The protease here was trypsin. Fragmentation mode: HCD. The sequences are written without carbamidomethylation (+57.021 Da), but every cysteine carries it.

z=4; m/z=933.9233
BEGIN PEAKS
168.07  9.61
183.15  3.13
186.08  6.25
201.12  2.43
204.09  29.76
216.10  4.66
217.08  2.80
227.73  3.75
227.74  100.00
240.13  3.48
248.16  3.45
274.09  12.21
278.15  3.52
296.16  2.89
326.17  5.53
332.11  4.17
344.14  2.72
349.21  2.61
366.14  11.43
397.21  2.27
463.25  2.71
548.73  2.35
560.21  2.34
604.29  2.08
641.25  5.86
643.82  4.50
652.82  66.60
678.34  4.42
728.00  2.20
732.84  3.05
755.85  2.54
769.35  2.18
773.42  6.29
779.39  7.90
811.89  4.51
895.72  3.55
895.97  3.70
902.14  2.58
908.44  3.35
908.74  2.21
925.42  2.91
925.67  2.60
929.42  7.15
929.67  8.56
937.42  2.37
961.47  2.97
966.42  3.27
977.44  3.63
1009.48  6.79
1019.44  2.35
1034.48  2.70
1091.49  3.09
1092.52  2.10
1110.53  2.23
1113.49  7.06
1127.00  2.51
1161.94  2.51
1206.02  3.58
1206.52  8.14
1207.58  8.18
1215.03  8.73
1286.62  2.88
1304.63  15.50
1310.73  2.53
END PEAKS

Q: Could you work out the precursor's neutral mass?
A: 3731.664 Da, obtained as 4 × (m/z − 1.00728).

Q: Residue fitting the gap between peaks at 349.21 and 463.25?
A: The step is 114.04; asparagine (N) has residue mass 114.04 and matches it.

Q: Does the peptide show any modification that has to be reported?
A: No modifications to list.

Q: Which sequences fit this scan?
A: NTEKPGQDQDPIDALSEDLDSCPPTTETSQNTTK - almost certain

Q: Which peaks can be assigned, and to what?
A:
248.16 y2
349.21 y3
463.25 y4
296.16 y5++
678.34 y6
779.39 y7
908.44 y8
1009.48 y9
1110.53 y10
1207.58 y11
604.29 y11++
1304.63 y12
652.82 y12++
732.84 y13++
216.10 b2
1113.49 b10
811.89 b15++
977.44 b18++
1091.49 b20++
1215.03 b22++
1092.52 y10-H2O
1286.62 y12-H2O
643.82 y12-H2O++
548.73 b10-NH3++
1206.02 b22-H2O++
1206.52 b22-NH3++
929.42 precursor-H2O++++
929.67 precursor-NH3++++
201.12 internal LS
217.08 internal SE
326.17 internal DPI
332.11 internal SED
344.14 internal DLD
397.21 internal PIDA
641.25 internal PGQDQD

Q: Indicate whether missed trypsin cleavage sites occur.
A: Zero.